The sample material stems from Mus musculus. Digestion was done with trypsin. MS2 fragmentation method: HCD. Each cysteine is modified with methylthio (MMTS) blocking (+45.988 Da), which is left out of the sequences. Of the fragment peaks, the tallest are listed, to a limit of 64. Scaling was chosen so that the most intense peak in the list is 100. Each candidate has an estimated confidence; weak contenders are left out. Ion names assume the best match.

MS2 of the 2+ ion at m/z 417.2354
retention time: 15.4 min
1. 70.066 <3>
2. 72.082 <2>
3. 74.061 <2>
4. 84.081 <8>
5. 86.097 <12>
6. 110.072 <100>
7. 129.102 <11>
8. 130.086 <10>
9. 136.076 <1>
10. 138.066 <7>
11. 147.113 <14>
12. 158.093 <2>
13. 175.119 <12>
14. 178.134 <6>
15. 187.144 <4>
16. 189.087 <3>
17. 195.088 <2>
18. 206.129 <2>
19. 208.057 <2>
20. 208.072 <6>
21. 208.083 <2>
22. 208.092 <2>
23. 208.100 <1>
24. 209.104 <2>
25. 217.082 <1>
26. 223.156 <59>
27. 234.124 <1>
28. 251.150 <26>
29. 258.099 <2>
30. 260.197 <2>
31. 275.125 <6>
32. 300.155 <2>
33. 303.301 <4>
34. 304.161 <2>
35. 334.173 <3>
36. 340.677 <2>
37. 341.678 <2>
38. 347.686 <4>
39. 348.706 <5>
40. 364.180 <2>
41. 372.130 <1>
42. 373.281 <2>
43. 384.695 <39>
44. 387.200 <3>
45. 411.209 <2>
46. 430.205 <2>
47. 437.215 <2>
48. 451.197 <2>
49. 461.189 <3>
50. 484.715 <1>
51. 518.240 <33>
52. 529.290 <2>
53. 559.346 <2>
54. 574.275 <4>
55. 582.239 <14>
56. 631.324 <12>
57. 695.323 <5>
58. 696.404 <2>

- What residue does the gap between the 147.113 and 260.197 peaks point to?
  The interval measures 113.084 and matches leucine or isoleucine (L/I), residue mass 113.084.

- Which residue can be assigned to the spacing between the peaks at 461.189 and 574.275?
  Observed 113.086, residue mass 113.084, matched to leucine or isoleucine (L/I).

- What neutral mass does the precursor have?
  Neutral mass: 832.456 Da; formula: (m/z − 1.00728) × 2.

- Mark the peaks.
  110.072 is immonium H; 147.113 is y1; 86.097 is immonium L/I; 129.102 is y1-H2O; 130.086 is y1-NH3; 84.081 is immonium K-NH3; 275.125 is b2; 348.706 is y6++; 574.275 is b5; 461.189 is b4; 437.215 is int(HADL); 260.197 is y2; 559.346 is y5; 300.155 is int(ADL); 696.404 is y6; 373.281 is y3

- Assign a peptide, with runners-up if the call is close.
  HHADLLK - very strong

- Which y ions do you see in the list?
  y1, y2, y3, y5 and y6.

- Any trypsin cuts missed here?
  Zero missed sites.

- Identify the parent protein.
  LEK1 (Cenpf, Q155P7), residues 2329 to 2335.

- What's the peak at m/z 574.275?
  The ion at m/z 574.275 is b5, corresponding to the first 5 residues (HHADL), charge 1+.